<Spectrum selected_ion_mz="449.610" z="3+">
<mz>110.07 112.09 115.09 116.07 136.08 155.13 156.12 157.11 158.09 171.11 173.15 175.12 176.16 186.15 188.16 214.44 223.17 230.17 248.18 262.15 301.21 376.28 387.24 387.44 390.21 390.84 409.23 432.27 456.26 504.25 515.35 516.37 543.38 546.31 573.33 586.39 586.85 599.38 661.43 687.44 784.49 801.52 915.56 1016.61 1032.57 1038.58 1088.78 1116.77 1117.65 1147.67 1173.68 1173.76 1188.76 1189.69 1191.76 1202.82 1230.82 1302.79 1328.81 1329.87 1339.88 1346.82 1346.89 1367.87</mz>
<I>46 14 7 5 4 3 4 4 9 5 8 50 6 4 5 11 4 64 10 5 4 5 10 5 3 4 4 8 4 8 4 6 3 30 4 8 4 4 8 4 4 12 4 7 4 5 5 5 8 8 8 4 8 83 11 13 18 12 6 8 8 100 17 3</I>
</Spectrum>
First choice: [TMT6plex]-TTNPTAK[TMT6plex]R [0.95]
Modified residues: a TMT 6/10/11-plex tag on the N-terminus and a TMT 6/10/11-plex tag on K7
Monoisotopic mass: 1345.8083 Da
Intensity explained: 43%
Bond coverage: 4 of 7
Source protein: Talin-1 (TLN1, Q9Y490)
Residues: 1516-1523
Taxon: Homo sapiens
Order not shown by the fragments: P4-K7
Interpreted peaks: 1346.82 [precursor+], 230.17 [tag ion], 175.12 [y1+], 546.31 [b3+], 112.09 [R-NH3 immonium], 801.52 [y5+], 158.09 [y1-NH3+], 432.27 [b2+], 586.39 [y3-NH3+], 1016.61 [y7+], 157.11 [y1-H2O+], 586.85 [b7++], 515.35 [y2-NH3+], 915.56 [y6+], 784.49 [y5-NH3+], 687.44 [y4-NH3+]

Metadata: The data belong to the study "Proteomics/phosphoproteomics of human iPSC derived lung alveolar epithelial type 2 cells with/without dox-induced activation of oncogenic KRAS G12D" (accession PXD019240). The sample is from Homo sapiens. Experimental condition: strain: iPSC line with NKX2-1 GFP and SFTPC tdTomato reporters; material: iPSC-derived alveolar epithelial type 2 cells; genotype: doxycycline-inducible KRAS G12D in AAVS1; extract: phosphopeptide enrichment; tmt mix: doxycycline vs vehicle. The digest was prepared with trypsin. For these measurements the instrument was Q Exactive HF-X. Multiply charged fragments may be listed at their singly charged m/z, since the data were charge-deconvoluted.